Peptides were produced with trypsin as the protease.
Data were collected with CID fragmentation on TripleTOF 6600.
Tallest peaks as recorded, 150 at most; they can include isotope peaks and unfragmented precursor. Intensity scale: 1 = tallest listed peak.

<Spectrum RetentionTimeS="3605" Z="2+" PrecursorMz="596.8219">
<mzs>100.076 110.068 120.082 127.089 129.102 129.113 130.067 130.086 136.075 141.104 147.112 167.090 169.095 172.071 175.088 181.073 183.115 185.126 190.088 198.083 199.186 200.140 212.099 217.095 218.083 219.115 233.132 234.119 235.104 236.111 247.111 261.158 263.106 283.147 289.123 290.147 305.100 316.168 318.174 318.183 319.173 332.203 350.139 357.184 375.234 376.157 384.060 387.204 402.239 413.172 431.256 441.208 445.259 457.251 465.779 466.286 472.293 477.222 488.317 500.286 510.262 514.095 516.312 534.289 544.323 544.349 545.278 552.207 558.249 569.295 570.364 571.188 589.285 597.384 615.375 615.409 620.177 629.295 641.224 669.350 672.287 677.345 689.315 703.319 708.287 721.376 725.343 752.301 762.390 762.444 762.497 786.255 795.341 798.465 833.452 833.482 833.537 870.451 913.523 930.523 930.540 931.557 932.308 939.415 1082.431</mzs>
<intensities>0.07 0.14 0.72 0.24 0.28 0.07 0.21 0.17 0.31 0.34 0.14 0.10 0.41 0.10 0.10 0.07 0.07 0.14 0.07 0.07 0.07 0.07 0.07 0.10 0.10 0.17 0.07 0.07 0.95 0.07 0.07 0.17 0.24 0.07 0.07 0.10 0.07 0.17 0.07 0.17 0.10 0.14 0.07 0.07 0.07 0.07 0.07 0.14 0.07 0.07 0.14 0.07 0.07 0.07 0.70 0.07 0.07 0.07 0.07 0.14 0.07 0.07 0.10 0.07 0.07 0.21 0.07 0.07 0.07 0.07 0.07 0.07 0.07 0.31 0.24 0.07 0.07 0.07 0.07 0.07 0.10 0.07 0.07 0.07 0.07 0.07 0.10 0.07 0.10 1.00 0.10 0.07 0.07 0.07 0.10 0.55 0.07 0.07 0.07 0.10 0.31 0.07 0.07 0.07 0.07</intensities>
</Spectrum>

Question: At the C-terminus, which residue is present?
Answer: Residue: lysine (K).

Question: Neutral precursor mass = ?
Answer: Using (m/z − 1.00728) × 2, the mass is 1191.629 Da.

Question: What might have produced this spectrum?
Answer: DFPAFALLGNK [0.99]

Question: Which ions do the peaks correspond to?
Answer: {"762.444": "y(7)", "235.104": "a(2)", "120.082": "immonium F", "465.779": "y(9)++", "833.482": "y(8)", "169.095": "internal PA", "930.540": "y(9)", "129.102": "y(1)-H2O", "263.106": "b(2)", "615.375": "y(6)", "544.349": "y(5)", "130.086": "y(1)-NH3", "261.158": "y(2)", "147.112": "y(1)", "185.126": "internal AL", "387.204": "internal PAFA", "431.256": "y(4)", "500.286": "internal PAFAL", "172.071": "internal GN", "290.147": "internal AFA", "762.390": "b(7)", "318.174": "y(3)", "413.172": "b(4)-H2O", "457.251": "y(9)-NH3++", "913.523": "y(9)-NH3"}

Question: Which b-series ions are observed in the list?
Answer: b2 and b7.

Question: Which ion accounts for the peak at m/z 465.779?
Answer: The peak at m/z 465.779 belongs to y(9)++, i.e. the last 9 residues (PAFALLGNK), charge 2+.

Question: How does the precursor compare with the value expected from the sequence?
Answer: m/z calculated: 596.8217. Resulting error: +0.4 ppm.

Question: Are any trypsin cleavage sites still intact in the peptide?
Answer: There are none.